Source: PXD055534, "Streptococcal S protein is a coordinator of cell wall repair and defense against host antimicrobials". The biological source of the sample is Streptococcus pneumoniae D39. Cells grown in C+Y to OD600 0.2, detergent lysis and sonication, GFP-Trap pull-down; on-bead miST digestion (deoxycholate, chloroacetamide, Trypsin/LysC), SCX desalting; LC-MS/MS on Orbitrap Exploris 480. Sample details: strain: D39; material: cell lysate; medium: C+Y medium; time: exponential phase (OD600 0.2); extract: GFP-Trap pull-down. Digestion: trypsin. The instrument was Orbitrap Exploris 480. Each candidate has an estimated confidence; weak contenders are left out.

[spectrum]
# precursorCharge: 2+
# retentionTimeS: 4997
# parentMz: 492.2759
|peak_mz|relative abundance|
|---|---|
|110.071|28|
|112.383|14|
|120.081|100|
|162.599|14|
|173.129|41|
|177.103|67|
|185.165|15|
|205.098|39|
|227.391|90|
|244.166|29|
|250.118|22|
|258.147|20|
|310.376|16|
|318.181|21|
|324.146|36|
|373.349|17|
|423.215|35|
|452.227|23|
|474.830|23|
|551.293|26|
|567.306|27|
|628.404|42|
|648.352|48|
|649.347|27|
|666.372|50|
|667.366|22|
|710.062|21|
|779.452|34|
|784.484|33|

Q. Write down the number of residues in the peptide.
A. 8 residues in total.

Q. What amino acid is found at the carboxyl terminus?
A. Lysine, written K.

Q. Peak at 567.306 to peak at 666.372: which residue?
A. With a residue mass of 99.068, valine (V) matches the gap of 99.066.

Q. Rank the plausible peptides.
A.
1. GFLVWHPK [firm]

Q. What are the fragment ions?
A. 110.071 (imm. H), 120.081 (imm. F), 177.103 (a2), 205.098 (b2), 244.166 (y2), 318.181 (b3), 324.146 (int(WH)), 423.215 (int(VWH)), 567.306 (y4), 649.347 (y5-NH3), 666.372 (y5), 779.452 (y6)